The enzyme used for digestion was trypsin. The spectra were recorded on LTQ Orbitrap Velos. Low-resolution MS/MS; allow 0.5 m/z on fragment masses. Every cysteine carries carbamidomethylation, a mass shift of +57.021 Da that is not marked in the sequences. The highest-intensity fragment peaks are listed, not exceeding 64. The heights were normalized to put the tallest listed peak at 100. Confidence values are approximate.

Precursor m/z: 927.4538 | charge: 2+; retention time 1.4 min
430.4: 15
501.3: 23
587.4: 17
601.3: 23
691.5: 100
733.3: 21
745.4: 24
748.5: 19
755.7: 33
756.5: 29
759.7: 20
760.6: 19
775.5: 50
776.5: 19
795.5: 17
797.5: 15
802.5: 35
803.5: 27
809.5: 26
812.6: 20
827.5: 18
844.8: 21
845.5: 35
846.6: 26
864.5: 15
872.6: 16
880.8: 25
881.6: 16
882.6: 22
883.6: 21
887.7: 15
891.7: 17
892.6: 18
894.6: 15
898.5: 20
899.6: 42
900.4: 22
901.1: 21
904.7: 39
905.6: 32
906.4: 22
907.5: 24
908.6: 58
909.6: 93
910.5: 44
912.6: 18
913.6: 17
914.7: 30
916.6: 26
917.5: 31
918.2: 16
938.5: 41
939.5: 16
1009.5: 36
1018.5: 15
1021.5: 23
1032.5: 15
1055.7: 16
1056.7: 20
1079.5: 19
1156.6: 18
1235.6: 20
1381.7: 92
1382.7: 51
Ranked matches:
* EITEPQFAYGMEGLLR	probable
Modified residues: none; Formula: C83H128N20O26S; Error: -5.3 ppm; Intensity explained: 32%; Bonds covered: 6 of 15; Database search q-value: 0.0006
Peak labels: y5 587.4 | y12++ 691.5 | y7 775.5 | y7 isotope 776.5 | b7-H2O 827.5 | b7 845.5 | b8-H2O 898.5 | b8 916.6 | y8 938.5 | y8 isotope 939.5 | y9 1009.5 | b9 1079.5 | y10 1156.6 | y12 1381.7 | y12 isotope 1382.7